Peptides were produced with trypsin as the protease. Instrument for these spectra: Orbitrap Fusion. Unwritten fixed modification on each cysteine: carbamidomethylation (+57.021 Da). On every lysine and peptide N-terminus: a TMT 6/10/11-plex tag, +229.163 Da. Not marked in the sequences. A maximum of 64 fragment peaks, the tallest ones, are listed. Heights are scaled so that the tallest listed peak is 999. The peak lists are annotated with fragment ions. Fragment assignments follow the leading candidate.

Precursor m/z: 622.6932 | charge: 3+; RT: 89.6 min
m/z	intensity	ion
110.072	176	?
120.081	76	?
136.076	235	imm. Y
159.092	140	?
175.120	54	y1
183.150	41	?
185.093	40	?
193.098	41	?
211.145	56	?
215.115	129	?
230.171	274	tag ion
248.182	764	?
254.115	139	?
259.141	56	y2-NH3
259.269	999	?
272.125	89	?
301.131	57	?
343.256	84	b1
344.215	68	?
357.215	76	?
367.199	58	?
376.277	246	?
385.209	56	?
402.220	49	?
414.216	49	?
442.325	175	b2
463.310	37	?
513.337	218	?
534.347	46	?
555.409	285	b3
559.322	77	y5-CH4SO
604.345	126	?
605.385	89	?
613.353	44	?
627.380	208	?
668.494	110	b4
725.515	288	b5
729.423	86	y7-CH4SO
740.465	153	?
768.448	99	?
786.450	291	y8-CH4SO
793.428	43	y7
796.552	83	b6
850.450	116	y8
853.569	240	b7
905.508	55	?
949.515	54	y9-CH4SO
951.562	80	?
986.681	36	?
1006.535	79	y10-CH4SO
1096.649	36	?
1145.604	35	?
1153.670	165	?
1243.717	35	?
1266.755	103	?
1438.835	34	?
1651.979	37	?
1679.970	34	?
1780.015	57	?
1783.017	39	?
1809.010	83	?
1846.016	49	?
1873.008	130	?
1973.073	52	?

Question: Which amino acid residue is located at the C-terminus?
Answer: Arginine, i.e. R.

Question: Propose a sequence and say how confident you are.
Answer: IVILGAGYGGLM(+15.99)TVTR - 0.99

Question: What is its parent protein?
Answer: NADH dehydrogenase-like protein YumB (yumB, O05267), residues 8 to 23.

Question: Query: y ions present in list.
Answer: y1, y7 and y8.